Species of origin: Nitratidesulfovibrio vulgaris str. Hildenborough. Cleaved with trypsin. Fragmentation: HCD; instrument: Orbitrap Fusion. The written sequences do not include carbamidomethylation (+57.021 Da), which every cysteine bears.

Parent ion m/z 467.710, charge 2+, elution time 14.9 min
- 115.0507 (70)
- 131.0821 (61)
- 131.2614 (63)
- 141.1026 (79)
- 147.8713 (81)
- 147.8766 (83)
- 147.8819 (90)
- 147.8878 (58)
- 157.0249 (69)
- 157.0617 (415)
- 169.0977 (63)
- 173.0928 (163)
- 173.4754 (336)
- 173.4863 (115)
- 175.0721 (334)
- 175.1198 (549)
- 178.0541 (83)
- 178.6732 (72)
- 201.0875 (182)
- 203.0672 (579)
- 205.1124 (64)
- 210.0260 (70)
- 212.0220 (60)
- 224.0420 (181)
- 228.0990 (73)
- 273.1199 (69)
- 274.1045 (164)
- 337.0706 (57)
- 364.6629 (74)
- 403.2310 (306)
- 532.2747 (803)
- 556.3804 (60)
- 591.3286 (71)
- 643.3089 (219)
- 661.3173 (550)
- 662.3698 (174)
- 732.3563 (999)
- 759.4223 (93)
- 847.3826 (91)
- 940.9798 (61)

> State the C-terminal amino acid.
Arginine, R.

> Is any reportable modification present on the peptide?
Negative.

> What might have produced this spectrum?
  SDAEELDR [99%]

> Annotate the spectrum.
internal AE-28 (173.09) | a2 (175.07) | y1 (175.12) | internal AE (201.09) | b2 (203.07) | y2-17 (273.12) | b3 (274.10) | y3 (403.23) | y4 (532.27) | y5-18 (643.31) | y5 (661.32) | y6 (732.36) | y7 (847.38)

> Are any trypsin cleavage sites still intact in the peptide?
None present.

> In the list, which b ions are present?
b2 and b3.

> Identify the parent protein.
Iron-sulfur cluster-binding protein (DVU_1782, Q72B56), residues 42 to 49.